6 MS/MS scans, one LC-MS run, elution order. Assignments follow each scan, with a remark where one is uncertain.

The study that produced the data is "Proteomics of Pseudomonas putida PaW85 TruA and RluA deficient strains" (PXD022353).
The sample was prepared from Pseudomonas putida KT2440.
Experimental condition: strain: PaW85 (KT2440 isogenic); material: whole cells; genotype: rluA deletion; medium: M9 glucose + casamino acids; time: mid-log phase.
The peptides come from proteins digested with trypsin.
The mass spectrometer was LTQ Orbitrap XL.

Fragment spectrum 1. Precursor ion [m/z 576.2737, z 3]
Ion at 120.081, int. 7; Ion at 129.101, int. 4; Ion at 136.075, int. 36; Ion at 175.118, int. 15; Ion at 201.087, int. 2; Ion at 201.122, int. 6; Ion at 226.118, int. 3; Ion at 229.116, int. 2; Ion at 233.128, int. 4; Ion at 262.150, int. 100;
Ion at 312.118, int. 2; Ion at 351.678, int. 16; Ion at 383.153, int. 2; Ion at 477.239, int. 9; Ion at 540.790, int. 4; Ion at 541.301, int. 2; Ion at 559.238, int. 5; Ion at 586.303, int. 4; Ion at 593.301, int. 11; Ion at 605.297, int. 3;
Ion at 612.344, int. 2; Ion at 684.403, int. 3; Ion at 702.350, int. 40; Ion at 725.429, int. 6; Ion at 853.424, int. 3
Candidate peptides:
  EAEAFVDVYPQSGGTR with an M+1 precursor (90%)
Marked peaks: 702.350 y7; 136.075 imm Y; 351.678 y7 2+; 175.118 y1; 477.239 y5; 120.081 imm F; 605.297 y6; 226.118 int(PQ); 383.153 b4-H2O; 201.087 b2; 312.118 b3-H2O

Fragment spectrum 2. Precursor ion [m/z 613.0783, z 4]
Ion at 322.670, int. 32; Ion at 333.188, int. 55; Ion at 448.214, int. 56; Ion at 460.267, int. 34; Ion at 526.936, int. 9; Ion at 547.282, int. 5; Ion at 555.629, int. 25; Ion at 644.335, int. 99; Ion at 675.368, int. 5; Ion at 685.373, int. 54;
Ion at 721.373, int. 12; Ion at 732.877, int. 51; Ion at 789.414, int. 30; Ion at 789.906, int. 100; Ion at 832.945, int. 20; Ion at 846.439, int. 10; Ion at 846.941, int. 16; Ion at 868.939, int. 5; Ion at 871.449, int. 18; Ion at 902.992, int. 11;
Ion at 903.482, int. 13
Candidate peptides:
  RFGVPAGWLDADRHILPVN[Deamidated]GTR with an M+1 precursor (90%)
Marked peaks: 789.906 b14 2+; 644.335 y6; 448.214 y4; 333.188 y3; 685.373 b7; 732.877 y13 2+; 460.267 b4; 322.670 y6 2+; 789.414 y14 2+; 871.449 b8; 846.941 b15 2+ iso1; 721.373 b13 2+; 902.992 b16 2+; 846.439 b15 2+; 526.936 b14 3+; 547.282 y5; 675.368 y12 2+

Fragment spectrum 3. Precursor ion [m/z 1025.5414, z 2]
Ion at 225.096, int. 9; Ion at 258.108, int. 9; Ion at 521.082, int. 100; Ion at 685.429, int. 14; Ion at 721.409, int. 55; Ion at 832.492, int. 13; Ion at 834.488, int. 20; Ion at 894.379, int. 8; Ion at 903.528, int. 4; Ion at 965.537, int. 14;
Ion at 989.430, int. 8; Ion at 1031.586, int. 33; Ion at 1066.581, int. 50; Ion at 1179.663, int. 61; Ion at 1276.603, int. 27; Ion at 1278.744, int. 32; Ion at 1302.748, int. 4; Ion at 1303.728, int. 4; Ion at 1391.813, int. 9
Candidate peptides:
  DAASNAELVITMLPAAAHVR (60%)
  DAAANSELVITMLPAAAHVR (30%)
Another sequence also explains some of the peaks.
Marked peaks for the leading candidate: 1179.663 y11; 721.409 y7; 1066.581 y10; 1278.744 y12; 834.488 y8; 965.537 y9; 258.108 b3; 1391.813 y13

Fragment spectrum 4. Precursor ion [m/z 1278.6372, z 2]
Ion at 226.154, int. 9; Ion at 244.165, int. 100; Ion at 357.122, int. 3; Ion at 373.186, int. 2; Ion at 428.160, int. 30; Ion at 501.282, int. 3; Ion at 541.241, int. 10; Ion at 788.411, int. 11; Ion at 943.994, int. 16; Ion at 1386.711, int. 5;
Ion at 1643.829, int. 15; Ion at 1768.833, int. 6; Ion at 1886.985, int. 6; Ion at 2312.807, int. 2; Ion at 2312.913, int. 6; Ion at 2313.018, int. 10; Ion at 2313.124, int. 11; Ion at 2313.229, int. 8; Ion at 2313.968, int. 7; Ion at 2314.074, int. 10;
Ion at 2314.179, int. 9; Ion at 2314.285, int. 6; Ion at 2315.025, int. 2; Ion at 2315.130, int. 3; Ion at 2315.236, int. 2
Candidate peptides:
  C[Pyro-carbamidomethyl]VNALEPFQKGDIVVDGTSIADPK (40%)
Marked peaks: 244.165 y2; 428.160 b4; 943.994 y18 2+; 2313.124 b22; 788.411 y8; 541.241 b5; 2314.179 y22; 226.154 y2-H2O; 1886.985 y18; 1768.833 b16; 1386.711 y14; 357.122 b3; 501.282 int(PFQK); 373.186 int(PFQ)

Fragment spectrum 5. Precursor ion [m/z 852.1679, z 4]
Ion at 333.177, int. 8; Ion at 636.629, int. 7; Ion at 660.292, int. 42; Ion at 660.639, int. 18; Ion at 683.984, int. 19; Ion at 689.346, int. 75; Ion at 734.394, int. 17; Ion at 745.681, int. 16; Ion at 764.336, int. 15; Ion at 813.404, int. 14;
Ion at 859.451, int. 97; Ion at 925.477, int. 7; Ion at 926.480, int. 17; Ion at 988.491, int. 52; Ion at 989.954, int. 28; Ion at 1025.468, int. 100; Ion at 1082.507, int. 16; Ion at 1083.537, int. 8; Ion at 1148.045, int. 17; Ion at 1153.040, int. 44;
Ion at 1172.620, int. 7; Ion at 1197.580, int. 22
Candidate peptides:
  ERN[Deamidated]GVNWYDDSKATNVGAALAAIEGLGADIEGK (55%)
  ERNGVNWYDDSKATN[Deamidated]VGAALAAIEGLGADIEGK (10%)
  ERNGVN[Deamidated]WYDDSKATNVGAALAAIEGLGADIEGK (10%)
The peaks do not settle the modification site.
Marked peaks for the leading candidate: 1025.468 b19 2+; 859.451 y9; 689.346 y7; 988.491 y10; 1153.040 b22 2+; 660.292 b18 3+; 989.954 b18 2+; 683.984 b19 3+; 926.480 y20-H2O 2+; 333.177 y3; 636.629 b17 3+; 1172.620 y12

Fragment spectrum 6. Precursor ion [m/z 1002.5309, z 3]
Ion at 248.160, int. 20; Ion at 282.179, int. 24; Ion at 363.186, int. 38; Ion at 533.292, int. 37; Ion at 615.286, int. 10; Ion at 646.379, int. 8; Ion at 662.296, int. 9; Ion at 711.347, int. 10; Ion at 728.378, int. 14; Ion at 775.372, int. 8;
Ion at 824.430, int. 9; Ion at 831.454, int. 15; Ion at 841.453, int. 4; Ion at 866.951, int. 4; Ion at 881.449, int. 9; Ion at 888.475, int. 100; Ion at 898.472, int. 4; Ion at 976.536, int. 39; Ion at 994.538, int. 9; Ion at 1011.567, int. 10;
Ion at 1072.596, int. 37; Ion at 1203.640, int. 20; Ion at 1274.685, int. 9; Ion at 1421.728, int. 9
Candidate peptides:
  IC[Carbamidomethyl]NNLLLGISM[Oxidation]IGVSEAMALGNALGIDTK with an M+1 precursor (90%)
Marked peaks: 888.475 y9; 363.186 y3; 1072.596 y11; 533.292 y5; 1203.640 y12; 248.160 y2; 831.454 y8; 728.378 b6; 1011.567 b9; 615.286 b5; 711.347 b6-NH3; 994.538 b9-NH3; 881.449 b8-NH3; 1274.685 y13; 824.430 b7-NH3; 646.379 y6; 898.472 b8; 841.453 b7